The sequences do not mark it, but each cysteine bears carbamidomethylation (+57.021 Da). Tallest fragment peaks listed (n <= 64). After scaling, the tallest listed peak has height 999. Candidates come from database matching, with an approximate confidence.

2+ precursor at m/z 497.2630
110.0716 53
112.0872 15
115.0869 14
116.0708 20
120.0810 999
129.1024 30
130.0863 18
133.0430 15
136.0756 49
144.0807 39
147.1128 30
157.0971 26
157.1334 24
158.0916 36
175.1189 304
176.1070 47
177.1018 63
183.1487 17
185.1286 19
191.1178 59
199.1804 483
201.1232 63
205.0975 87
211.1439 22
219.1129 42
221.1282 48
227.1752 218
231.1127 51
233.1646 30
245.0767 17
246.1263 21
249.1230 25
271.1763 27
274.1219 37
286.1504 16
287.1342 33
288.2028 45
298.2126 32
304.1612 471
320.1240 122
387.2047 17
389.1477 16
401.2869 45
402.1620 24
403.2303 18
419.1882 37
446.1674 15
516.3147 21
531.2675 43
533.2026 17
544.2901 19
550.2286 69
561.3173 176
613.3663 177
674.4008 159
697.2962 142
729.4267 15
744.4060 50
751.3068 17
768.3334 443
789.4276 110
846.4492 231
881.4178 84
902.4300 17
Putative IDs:
- FGDICIIR [almost certain]
PTMs: only the fixed ones
Elemental formula: C44H72N12O12S
Calculated mass: 992.5113 Da
Precursor mass error: +0.1 ppm
Observed mass: 992.511 Da
Residues whose order the peaks leave open: none
Ion assignments: 112.0872 [R-NH3 immonium]; 120.0810 [F immonium]; 133.0430 [C(cam) immonium]; 158.0916 [y1-NH3]; 175.1189 [y1]; 177.1018 [a2]; 199.1804 [internal II-CO]; 205.0975 [b2]; 227.1752 [internal II]; 246.1263 [internal IC-CO]; 271.1763 [y2-NH3]; 274.1219 [internal IC]; 288.2028 [y2]; 320.1240 [b3]; 387.2047 [internal ICI]; 389.1477 [internal DIC]; 401.2869 [y3]; 446.1674 [internal GDIC]; 544.2901 [y4-NH3]; 561.3173 [y4]; 674.4008 [y5]; 789.4276 [y6]; 846.4492 [y7]

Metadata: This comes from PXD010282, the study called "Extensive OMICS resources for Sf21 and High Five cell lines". Species listed for the study: Spodoptera frugiperda and Trichoplusia ni. Sample conditions: strain: Sf21; material: cells; extract: tryptic peptides, high pH reversed-phase prefractionated; method: MaxQuant Andromeda peak list, HCD FTMS. The peptides come from proteins digested with trypsin. The software merged each recognised isotope cluster into one peak at charge 1.